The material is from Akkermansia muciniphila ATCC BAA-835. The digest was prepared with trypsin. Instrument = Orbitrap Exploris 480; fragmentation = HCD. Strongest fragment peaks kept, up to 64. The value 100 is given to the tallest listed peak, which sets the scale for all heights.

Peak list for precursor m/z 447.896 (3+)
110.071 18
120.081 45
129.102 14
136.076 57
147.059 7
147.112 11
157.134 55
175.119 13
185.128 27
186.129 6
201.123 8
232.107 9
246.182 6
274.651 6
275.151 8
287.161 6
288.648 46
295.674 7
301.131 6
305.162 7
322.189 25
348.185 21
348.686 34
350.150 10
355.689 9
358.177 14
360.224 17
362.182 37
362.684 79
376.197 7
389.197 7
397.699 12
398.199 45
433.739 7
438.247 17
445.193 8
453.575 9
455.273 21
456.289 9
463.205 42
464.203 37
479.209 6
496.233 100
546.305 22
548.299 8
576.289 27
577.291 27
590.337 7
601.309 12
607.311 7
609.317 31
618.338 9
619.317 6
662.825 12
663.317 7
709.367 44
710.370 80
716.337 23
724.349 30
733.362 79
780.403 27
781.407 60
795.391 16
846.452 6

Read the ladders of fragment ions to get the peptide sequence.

The precursor sits at m/z 447.896 with charge 3+, so the neutral mass is 1340.666 Da.

y fragments, read from the C-terminus, starting with one water and one proton (19.018):
y1 175.119: +156.101 = R
y2 322.189: +147.070 = F
y ion 496.233: +174.044 = a gap that may be A + C (this step gives no order)
y ion 609.317: +113.084 = L/I
y ion 724.349: +115.032 = D
MH+ - last y ion: 617.32 = a gap, not read here

b series (read from the N-terminus; start 1.007, a proton):
b ion 455.273: +454.266 = a gap, not read here
b ion 618.338: +163.065 = Y
b ion 733.362: +115.024 = D
b ion 846.452: +113.090 = L/I
Difference between MH+ less water and the last b ion: 477.21 = a gap, not read here

Partial sequence: <gap 454.266>YDL<gap 174.044>FR. L is written for L/I.

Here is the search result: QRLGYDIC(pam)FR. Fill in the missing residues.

454.266 = QRLG (calculated 454.265)
174.044 = C(pam) (calculated 174.046)
Peptide mass: 1340.666 Da (calculated).

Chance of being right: 0.90
Peak assignments: 496.233 y3; 733.362 b6; 136.076 imm. Y; 120.081 imm. F; 464.203 y7-NH3^2+; 609.317 y4; 724.349 y5; 322.189 y2; 716.337 b6-NH3; 455.273 b4; 438.247 b4-NH3; 358.177 b6-H2O^2+; 175.119 y1; 601.309 b5-NH3; 618.338 b5; 607.311 y9^2+; 305.162 y4^2+; 846.452 b7; 479.209 y3-NH3